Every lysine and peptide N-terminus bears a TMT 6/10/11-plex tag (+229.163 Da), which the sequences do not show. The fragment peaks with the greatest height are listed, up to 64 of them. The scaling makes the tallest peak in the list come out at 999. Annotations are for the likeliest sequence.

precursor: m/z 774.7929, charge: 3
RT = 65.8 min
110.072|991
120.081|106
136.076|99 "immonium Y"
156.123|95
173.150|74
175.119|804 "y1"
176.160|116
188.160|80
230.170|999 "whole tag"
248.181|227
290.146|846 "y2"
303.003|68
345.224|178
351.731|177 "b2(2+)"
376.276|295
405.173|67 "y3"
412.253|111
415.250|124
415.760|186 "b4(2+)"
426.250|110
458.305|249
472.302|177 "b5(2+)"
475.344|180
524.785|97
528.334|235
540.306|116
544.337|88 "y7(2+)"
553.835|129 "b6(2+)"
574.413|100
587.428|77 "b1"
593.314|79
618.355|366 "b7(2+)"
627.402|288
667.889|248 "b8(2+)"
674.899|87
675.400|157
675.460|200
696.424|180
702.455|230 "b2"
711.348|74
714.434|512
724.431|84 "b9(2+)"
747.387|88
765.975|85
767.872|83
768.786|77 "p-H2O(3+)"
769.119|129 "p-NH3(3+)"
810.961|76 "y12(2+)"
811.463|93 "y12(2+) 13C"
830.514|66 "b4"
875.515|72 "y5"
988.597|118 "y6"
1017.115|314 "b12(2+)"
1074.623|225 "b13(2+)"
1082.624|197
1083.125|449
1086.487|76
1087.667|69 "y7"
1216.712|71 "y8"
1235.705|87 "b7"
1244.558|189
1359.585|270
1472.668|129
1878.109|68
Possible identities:
1) KDAGIYEVILKDDR, confident, 99%
Modifications: only the fixed ones
Elemental formula: C96[13C]12H179N22[15N]3O30
Calculated monoisotopic mass: 2321.3563 Da
Precursor error: +0.2 ppm
Matched intensity: 47%
Backbone bonds with an ion: 11 of 13
Source protein: Myomesin-1 (MYOM1, A0A9L0SLX0)
Position in protein: 1430-1443
Observed mass: 2321.357 Da

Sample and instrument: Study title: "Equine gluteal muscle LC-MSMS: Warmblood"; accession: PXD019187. Species: Equus caballus. Experimental condition: strain: Warmblood; material: gluteus medius muscle; mixed groups: myofibrillar myopathy and control horses in one TMT10 set; extract: RIPA buffer protein extract, tryptic peptides. Digestion of the proteins employed trypsin. Spectra were acquired on Q Exactive HF.